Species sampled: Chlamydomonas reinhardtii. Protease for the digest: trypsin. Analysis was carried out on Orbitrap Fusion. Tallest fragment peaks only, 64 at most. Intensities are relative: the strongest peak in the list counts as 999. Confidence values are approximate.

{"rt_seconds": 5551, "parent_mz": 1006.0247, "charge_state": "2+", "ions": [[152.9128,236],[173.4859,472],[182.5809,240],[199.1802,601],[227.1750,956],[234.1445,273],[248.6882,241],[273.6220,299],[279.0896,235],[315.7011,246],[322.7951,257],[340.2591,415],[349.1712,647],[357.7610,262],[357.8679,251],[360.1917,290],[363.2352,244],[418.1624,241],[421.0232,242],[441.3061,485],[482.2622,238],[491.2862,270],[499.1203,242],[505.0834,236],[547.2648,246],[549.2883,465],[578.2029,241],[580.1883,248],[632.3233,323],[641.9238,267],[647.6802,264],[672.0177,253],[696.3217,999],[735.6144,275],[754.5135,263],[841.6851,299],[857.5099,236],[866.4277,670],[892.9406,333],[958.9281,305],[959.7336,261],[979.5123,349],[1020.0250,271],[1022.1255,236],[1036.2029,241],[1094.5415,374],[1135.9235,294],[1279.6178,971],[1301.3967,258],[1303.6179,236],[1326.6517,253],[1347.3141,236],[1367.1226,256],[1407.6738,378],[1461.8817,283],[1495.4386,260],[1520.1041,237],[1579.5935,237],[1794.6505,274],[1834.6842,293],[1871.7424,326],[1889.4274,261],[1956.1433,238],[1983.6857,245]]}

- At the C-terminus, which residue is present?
  That is lysine (K).

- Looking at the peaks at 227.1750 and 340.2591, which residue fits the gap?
  The gap equals 113.0841 and corresponds to leucine or isoleucine (L/I), which has a residue mass of 113.0841.

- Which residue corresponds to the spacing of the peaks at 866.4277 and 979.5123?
  Gap: 113.0846 | Match: leucine or isoleucine (L/I) | Residue mass: 113.0841

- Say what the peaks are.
  234.1445 (y2 +SK), 349.1712 (y3 +D), 549.2883 (y5 +TV), 696.3217 (y6 +M[Oxidation]), 866.4277 (y8 +AV), 979.5123 (y9 +L), 1094.5415 (y10 +D), 1279.6178 (y12 +GQ), 1407.6738 (y13 +Q), 892.9406 (y16++ +LTY), 227.1750 (b2 +LL), 340.2591 (b3 +L), 441.3061 (b4 +T), 632.3233 (y6-CH4SO), 199.1802 (a2), 491.2862 (internal-LLTY)

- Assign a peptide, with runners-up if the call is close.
  LLLTYQGQDLAVM[Oxidation]TVDSK 0.99

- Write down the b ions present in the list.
  b2, b3 and b4.

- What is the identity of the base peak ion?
  At m/z 696.3217: y6, corresponding to the last 6 residues (MTVDSK), charge 1+.

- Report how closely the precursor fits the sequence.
  From the calculated m/z, 1006.0244, an error of +0.3 ppm follows.

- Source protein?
  sulfate adenylyltransferase (CHLRE_03g203850v5, A0A2K3DZ59), residues 172 to 189 (shared; other genes: 1).